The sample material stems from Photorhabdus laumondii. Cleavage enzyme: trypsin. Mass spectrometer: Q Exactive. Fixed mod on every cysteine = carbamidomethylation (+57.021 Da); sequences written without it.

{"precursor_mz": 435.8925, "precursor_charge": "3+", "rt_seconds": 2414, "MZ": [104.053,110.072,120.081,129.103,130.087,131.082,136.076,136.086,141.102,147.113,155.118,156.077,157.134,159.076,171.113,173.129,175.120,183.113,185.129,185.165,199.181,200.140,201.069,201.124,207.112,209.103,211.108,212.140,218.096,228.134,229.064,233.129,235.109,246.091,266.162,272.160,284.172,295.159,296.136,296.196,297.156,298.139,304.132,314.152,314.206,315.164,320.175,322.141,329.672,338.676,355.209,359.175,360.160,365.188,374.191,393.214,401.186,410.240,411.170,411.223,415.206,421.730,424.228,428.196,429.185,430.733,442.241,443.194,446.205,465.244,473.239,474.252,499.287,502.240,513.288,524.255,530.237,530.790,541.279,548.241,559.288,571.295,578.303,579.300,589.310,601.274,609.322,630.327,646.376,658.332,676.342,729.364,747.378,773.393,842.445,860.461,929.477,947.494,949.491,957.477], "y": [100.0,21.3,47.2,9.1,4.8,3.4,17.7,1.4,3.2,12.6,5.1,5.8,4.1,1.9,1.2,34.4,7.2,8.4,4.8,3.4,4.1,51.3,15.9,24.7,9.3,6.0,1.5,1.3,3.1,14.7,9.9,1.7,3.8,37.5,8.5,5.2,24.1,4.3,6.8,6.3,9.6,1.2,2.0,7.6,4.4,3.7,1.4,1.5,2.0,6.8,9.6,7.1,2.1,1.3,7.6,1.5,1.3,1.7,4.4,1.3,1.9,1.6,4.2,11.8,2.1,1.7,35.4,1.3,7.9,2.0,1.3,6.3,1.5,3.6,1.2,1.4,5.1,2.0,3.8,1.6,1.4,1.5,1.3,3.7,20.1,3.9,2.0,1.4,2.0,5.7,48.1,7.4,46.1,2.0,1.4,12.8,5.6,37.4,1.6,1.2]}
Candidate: MNISLASFSAHK
Confidence in the match: 0.99
Modified residues: none
Error: +0.7 ppm
Explained intensity: 86%
Protein's organism: Photorhabdus laumondii
Precursor neutral mass: 1304.656 Da
Identified fragments: immonium M = 104.053; internal-NI-CO = 200.140; y6 = 676.342; immonium F = 120.081; y7 = 747.378; b2 = 246.091; y9 = 947.494; y4 = 442.241; internal-IS-CO = 173.129; internal-IS = 201.124; y2 = 284.172; immonium H = 110.072; y5 = 589.310; internal-NI = 228.134; y8 = 860.461; y1 = 147.113; b4-H2O = 428.196; b2-NH3 = 229.064; y3 = 355.209; internal-NIS-H2O = 297.156; internal-SF-CO = 207.112; y1-H2O = 129.103; y2-H2O = 266.162; internal-IS-H2O = 183.113; b4 = 446.205; y7++ = 374.191; y7-H2O = 729.364; b3 = 359.175; y6++ = 338.676; internal-SAH = 296.136; internal-ISL-H2O = 296.196; y9++ = 474.252; internal-AH = 209.103; y6-H2O = 658.332; y9-H2O = 929.477; internal-SLA = 272.160; y1-NH3 = 130.087; internal-LA = 185.129; internal-ISL = 314.206; y5++ = 295.159; y4-H2O = 424.228; internal-LA-CO = 157.134; internal-SF = 235.109; b5-H2O = 541.279; y11-NH3++ = 579.300; internal-NIS = 315.164; internal-AS-CO = 131.082; a2 = 218.096; b4-NH3 = 429.185; y10++ = 530.790; y6-H2O++ = 329.672; internal-SFS-H2O = 304.132; y9-H2O++ = 465.244; internal-AS = 159.076; y8++ = 430.733; y8-H2O++ = 421.730; y5-H2O = 571.295; internal-SFS = 322.141; b5 = 559.288; b6 = 630.327; y8-H2O = 842.445; y7-H2O++ = 365.188